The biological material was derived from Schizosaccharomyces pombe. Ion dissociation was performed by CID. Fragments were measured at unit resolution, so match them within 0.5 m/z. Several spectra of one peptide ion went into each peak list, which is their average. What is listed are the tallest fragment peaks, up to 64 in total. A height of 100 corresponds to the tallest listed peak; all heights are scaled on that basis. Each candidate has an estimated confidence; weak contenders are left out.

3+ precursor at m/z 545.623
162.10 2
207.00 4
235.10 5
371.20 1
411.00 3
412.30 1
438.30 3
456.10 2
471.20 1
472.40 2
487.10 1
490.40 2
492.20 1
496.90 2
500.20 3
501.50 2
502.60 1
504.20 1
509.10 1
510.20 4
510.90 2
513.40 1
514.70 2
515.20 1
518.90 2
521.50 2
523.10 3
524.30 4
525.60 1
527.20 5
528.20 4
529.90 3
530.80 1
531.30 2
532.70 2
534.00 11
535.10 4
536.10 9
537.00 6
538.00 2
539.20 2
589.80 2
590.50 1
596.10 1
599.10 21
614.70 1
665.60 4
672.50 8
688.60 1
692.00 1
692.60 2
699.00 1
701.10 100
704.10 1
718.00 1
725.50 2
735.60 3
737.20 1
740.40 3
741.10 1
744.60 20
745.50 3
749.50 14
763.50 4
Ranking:
#1 FSGFERPPETLLNK (confident, 99%)
Mods: none | Formula: C75H115N19O22 | Backbone bonds with an ion: 6 of 13 | From protein: Uncharacterized helicase C15C4.05 (SPBC15C4.05, O60114) | Organism: Schizosaccharomyces pombe | Residues the ladder does not order: R6-E9, T10-K14
Fragment assignments: 534.00 y9^2+; 599.10 y10^2+; 672.50 y11^2+; 701.10 y12^2+; 744.60 y13^2+; 235.10 b2; 524.30 b9^2+